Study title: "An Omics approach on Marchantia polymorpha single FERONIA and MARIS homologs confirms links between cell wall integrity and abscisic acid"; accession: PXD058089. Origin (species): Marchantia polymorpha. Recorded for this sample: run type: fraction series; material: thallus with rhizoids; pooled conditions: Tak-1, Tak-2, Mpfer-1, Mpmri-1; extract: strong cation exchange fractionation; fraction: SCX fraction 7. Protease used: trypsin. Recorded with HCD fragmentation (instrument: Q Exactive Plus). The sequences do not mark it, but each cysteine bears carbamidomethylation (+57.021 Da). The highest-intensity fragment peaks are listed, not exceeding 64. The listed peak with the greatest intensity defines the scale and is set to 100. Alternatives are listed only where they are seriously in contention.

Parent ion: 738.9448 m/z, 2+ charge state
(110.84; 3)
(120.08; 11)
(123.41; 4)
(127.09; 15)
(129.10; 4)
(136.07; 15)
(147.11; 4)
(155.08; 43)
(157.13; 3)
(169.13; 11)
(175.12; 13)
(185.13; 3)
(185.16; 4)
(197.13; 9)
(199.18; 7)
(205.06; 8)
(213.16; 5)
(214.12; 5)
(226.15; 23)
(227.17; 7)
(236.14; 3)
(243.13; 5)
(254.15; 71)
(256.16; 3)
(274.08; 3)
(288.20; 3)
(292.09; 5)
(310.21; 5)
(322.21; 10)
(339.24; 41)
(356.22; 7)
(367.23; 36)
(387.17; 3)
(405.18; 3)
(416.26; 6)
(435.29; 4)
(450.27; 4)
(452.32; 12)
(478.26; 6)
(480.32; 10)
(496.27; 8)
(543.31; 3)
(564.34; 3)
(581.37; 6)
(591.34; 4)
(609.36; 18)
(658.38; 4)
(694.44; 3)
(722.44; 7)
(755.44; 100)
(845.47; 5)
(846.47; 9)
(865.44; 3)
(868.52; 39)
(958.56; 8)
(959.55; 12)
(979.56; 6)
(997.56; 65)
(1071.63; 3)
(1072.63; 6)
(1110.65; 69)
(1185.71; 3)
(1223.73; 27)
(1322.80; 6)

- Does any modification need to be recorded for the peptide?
  Modifications to report: none.

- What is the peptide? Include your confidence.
  GPVIIELPLEQIR
Confidence: firm, 99%
Other candidates: none in contention

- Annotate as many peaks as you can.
  755.44 -> y6 | 254.15 -> b3 | 1110.65 -> y9 | 997.56 -> y8 | 155.08 -> b2 | 339.24 -> a4 | 868.52 -> y7 | 367.23 -> b4 | 1223.73 -> y10 | 226.15 -> a3 | 609.36 -> b6 | 127.09 -> a2 | 175.12 -> y1 | 452.32 -> a5 | 169.13 -> internal PV-CO | 480.32 -> b5 | 197.13 -> internal PV | 356.22 -> internal IIE | 227.17 -> internal II | 722.44 -> b7 | 199.18 -> internal II-CO | 581.37 -> a6 | 1322.80 -> y11 | 416.26 -> y3 | 979.56 -> y8-H2O | 310.21 -> internal PVI | 243.13 -> internal IE | 213.16 -> internal VI | 591.34 -> b6-H2O | 658.38 -> y5 | 185.16 -> internal VI-CO | 236.14 -> b3-H2O | 694.44 -> a7 | 288.20 -> y2

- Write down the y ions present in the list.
  y1, y2, y3, y5, y6, y7, y8, y9, y10 and y11.

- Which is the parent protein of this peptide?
  sulfiredoxin (Mp_4g01250, A0AAF6B543), residues 45 to 57; the same sequence is also encoded elsewhere (other genes: 1).

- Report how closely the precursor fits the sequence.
  From the calculated m/z, 738.9429, an error of +2.6 ppm follows.